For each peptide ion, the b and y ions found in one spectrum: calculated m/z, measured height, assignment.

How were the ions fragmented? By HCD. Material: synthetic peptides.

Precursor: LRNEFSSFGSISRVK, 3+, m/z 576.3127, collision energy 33
1125.532(7%) = b10|1067.584(3%) = y10|1038.500(8%) = b9|981.479(9%) = b8
980.552(8%) = y9|893.520(17%) = y8|834.410(53%) = b7|807.423(5%) = y14²⁺
790.913(3%) = b14²⁺|746.452(100%) = y7|741.378(9%) = b13²⁺|729.373(11%) = y13²⁺
689.430(33%) = y6|660.346(17%) = b5|602.398(24%) = y5|534.296(2%) = y10²⁺
519.754(2%) = b9²⁺|513.278(18%) = b4|490.780(7%) = y9²⁺|489.314(42%) = y4
447.264(17%) = y8²⁺|417.709(3%) = b7²⁺|402.282(4%) = y3|384.235(1%) = b3
373.730(21%) = y7²⁺|345.219(9%) = y6²⁺|330.677(3%) = b5²⁺|301.703(9%) = y5²⁺
270.192(2%) = b2|257.143(2%) = b4²⁺|246.181(2%) = y2|245.161(1%) = y4²⁺
147.113(8%) = y1

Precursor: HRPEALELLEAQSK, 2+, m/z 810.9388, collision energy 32
1474.765(6%) = b13|1387.733(35%) = b12|1327.710(35%) = y12|1259.674(46%) = b11
1188.637(89%) = b10|1059.595(53%) = b9|1030.578(4%) = y9|946.510(58%) = b8
917.494(5%) = y8|833.426(74%) = b7|788.451(10%) = y7|742.409(6%) = y13²⁺
737.886(11%) = b13²⁺|704.384(15%) = b6|694.370(15%) = b12²⁺|675.367(14%) = y6
630.341(41%) = b11²⁺|594.822(85%) = b10²⁺|591.300(8%) = b5|562.283(29%) = y5
530.301(42%) = b9²⁺|520.263(16%) = b4|473.759(95%) = b8²⁺|433.241(67%) = y4
417.217(56%) = b7²⁺|362.203(31%) = y3|294.167(86%) = b2|234.145(100%) = y2
147.113(29%) = y1

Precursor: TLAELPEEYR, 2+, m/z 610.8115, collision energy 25
1006.484(74%) = y8|935.447(23%) = y7|806.404(26%) = y6|693.320(100%) = y5
596.267(2%) = y4|560.288(1%) = y9²⁺|528.303(9%) = b5|503.746(3%) = y8²⁺
467.225(2%) = y3|415.219(23%) = b4|403.706(5%) = y6²⁺|347.164(5%) = y5²⁺
338.182(5%) = y2|286.176(18%) = b3|215.139(52%) = b2|175.119(1%) = y1